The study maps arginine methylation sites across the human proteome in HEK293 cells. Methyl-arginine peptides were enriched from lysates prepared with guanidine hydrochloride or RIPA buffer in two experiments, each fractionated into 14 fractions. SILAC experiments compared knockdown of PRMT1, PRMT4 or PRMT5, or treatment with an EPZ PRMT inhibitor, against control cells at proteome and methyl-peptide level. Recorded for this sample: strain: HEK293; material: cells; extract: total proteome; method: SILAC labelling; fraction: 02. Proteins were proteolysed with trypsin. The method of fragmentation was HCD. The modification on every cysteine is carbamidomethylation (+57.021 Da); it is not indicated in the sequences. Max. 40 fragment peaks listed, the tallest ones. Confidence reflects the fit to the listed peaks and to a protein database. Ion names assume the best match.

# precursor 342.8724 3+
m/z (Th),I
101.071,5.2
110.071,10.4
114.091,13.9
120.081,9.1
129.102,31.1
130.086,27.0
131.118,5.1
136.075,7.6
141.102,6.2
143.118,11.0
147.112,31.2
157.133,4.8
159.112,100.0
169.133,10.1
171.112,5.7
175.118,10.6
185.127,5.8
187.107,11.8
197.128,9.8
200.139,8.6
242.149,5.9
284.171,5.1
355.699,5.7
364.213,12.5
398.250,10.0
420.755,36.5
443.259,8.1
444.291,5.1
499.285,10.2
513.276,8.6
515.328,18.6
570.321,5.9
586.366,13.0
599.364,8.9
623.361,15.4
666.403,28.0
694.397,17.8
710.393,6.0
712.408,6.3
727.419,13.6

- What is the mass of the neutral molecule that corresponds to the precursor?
  In daltons, 1025.595, from (m/z − 1.00728) × 3.

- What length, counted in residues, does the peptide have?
  10 residues.

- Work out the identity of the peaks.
  Q immonium 101.07, y1-H2O 129.10, y1-NH3 130.09, y1 147.11, a2 159.11, b2 187.11, y2-H2O 200.14, internal-LQ 242.15, y7-NH3 2+ 355.70, y7 2+ 364.21, internal-LQR 398.25, y8 2+ 420.76, y5 443.26, y6 599.36, y7-NH3 710.39, y7 727.42

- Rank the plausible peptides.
  SVLQRPAGAK [99%]

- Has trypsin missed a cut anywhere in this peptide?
  Zero missed sites.

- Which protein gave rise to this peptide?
  Segment polarity protein dishevelled homolog DVL-2 (DVL2, O14641), residues 45 to 54.